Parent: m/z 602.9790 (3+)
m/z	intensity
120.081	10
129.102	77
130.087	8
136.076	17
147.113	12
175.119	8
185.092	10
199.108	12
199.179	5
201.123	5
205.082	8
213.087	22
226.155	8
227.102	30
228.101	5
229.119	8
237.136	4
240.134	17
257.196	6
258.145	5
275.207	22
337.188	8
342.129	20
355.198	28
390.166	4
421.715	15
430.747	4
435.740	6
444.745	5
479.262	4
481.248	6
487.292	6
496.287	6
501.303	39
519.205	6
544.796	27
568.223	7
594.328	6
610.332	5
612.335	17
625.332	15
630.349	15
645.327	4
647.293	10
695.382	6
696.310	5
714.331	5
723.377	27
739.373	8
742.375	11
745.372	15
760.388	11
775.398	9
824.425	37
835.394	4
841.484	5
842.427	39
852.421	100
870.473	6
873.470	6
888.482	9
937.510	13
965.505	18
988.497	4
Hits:
- (ac)-ANPRIEELPDEPEKK - very high
PTMs: acetylation on the N-terminus | Calculated monoisotopic mass: 1805.9159 Da | Error: -0.4 ppm | Intensity explained: 73% | Observed mass: 1805.915 Da
Annotated peaks:
120.081	10	n/a
129.102	77	y(1)-H2O
130.087	8	y(1)-NH3
136.076	17	n/a
147.113	12	y(1)
175.119	8	n/a
185.092	10	int. PD-CO
199.108	12	int. EP-CO
199.179	5	n/a
201.123	5	n/a
205.082	8	n/a
213.087	22	int. PD
226.155	8	n/a
227.102	30	int. EP
228.101	5	n/a
229.119	8	n/a
237.136	4	n/a
240.134	17	int. EK-H2O
257.196	6	y(2)-H2O
258.145	5	int. EK
275.207	22	y(2)
337.188	8	int. PEK-H2O
342.129	20	int. PDE
355.198	28	int. PEK
390.166	4	n/a
421.715	15	y(7)²⁺
430.747	4	n/a
435.740	6	n/a
444.745	5	n/a
479.262	4	n/a
481.248	6	b(4)
487.292	6	n/a
496.287	6	int. PRIE
501.303	39	y(4)
519.205	6	n/a
544.796	27	n/a
568.223	7	int. PDEPE
594.328	6	n/a
610.332	5	n/a
612.335	17	y(5)-H2O
625.332	15	int. PRIEE
630.349	15	y(5)
645.327	4	n/a
647.293	10	n/a
695.382	6	a(6)
696.310	5	n/a
714.331	5	n/a
723.377	27	b(6)
739.373	8	n/a
742.375	11	n/a
745.372	15	y(6)
760.388	11	n/a
775.398	9	n/a
824.425	37	a(7)
835.394	4	b(7)-NH3
841.484	5	n/a
842.427	39	y(7)
852.421	100	b(7)
870.473	6	n/a
873.470	6	n/a
888.482	9	n/a
937.510	13	a(8)
965.505	18	b(8)
988.497	4	n/a

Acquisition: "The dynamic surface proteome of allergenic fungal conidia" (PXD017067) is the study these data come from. Sample details: organism: Alternaria alternata; material: resting conidia. Protein cleavage by trypsin. What were the spectra measured on? Q Exactive.